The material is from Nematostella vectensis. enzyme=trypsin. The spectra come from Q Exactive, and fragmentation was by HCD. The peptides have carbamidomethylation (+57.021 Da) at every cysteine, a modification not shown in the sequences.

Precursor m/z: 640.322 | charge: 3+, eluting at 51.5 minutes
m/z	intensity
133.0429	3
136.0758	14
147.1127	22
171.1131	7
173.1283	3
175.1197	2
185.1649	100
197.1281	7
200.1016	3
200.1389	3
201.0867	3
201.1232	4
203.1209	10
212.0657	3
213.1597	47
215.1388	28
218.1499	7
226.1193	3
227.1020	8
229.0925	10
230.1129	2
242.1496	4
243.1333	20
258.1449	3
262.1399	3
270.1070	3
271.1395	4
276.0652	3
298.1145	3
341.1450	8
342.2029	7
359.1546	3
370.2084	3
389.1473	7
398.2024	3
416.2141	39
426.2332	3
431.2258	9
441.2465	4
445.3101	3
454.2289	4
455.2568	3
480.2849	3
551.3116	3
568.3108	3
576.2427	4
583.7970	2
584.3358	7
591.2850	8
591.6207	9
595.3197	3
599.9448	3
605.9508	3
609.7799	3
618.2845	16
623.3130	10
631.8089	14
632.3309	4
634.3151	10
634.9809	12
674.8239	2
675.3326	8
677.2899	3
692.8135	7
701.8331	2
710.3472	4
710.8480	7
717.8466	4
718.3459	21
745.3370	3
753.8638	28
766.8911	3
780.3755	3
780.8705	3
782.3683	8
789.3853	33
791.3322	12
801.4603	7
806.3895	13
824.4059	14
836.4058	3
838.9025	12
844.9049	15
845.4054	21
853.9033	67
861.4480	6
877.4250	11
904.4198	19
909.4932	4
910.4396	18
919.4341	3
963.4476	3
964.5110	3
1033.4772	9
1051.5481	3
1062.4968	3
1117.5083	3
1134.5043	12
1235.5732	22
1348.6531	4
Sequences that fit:
1. VLEAASITTNKNTCPGDK: 99%
Modified residues: only the fixed ones
Matched intensity: 63%
Bonds covered: 16 of 17
From protein: glycine hydroxymethyltransferase (NEMVEDRAFT_v1g184037, A7S060)
Organism: Nematostella vectensis
Precursor neutral mass: 1917.944 Da
What each peak is: 185.16 (a2) | 853.90 (y16²⁺) | 213.16 (b2) | 416.21 (y4) | 789.39 (y15²⁺) | 753.86 (y14²⁺) | 215.14 (internal IT) | 1235.57 (y11) | 147.11 (y1) | 718.35 (y13²⁺) | 845.41 (y16-NH3²⁺) | 243.13 (internal LE) | 910.44 (y17²⁺) | 618.28 (y11²⁺) | 844.90 (y16-H2O²⁺) | 1134.50 (y10) | 791.33 (y7) | 634.32 (parent-H2O³⁺) | 1033.48 (y9) | 342.20 (b3) | 197.13 (internal IT-H2O) | 1348.65 (y12) | 201.12 (internal SI) | 576.24 (y5) | 270.11 (internal PGD) | 359.15 (internal EAAS) | 133.04 (imm C(cam)) | 398.20 (y4-H2O) | 677.29 (y6) | 201.09 (internal EA) | 262.14 (y2) | 780.87 (y15-NH3²⁺) | 1117.51 (y10-NH3) | 919.43 (y8) | 173.13 (internal SI-CO) | 780.38 (y15-H2O²⁺) | 609.78 (y11-NH3²⁺) | 745.34 (y14-NH3²⁺) | 230.11 (internal AAS) | 674.82 (y12²⁺)